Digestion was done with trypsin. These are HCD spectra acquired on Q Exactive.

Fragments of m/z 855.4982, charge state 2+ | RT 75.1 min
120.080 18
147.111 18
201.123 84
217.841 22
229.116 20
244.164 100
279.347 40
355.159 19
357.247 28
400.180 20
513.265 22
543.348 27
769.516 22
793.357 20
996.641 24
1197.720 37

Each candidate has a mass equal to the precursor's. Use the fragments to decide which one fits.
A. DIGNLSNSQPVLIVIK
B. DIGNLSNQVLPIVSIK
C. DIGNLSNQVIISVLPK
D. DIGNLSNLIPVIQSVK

Choice C (DIGNLSNQVIISVLPK).

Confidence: good
Peak identities:
147.111,y1+
201.123,a2+
229.116,b2+
244.164,y2+
357.247,y3+
400.180,b4+
513.265,b5+
543.348,y5+
769.516,y7+
996.641,y9+
1197.720,y11+